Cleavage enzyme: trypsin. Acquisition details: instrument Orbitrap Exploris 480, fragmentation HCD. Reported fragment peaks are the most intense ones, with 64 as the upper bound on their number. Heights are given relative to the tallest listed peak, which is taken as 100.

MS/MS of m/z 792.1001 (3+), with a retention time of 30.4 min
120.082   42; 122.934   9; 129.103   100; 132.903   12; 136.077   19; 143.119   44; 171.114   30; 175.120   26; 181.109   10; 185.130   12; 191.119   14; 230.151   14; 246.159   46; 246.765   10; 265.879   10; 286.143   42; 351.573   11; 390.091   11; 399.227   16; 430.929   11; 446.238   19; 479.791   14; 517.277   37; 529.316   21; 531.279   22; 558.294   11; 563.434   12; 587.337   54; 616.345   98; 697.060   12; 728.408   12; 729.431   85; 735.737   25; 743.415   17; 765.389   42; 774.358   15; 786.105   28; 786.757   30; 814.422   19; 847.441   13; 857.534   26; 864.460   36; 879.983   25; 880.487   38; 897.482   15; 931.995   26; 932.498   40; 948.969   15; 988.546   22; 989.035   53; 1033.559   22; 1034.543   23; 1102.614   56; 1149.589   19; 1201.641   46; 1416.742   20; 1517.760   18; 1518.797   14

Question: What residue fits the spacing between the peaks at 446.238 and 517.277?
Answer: A difference of 71.039 is observed; it matches alanine (A), residue mass 71.037.

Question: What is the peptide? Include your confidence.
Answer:
#1 AVDLLAERFADSGATKIVAAEAR - 0.99

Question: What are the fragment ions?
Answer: 120.082 -> imm F | 143.119 -> a2 | 171.114 -> b2 | 175.120 -> y1 | 185.130 -> internal LA | 230.151 -> internal TK | 246.159 -> y2 | 286.143 -> b3 | 399.227 -> b4 | 446.238 -> y4 | 479.791 -> y9^2 | 517.277 -> y5 | 587.337 -> y12^2 | 616.345 -> y6 | 697.060 -> y20^3 | 729.431 -> y7 | 786.105 -> precursor-H2O^3 | 814.422 -> b16-H2O^2 | 857.534 -> y8 | 879.983 -> b17^2 | 880.487 -> b17^2 13C | 931.995 -> y18^2 | 932.498 -> y18^2 13C | 988.546 -> y19^2 | 1102.614 -> y21^2 | 1201.641 -> b11 | 1416.742 -> b14 | 1517.760 -> b15
Probable co-eluting peptide: KPKEM(+15.99)AVVSEIDGLVSFGPETK, charge 3, m/z 793.09; its peaks: 531.279 -> y5 | 765.389 -> y7 | 864.460 -> y8 | 1149.589 -> y11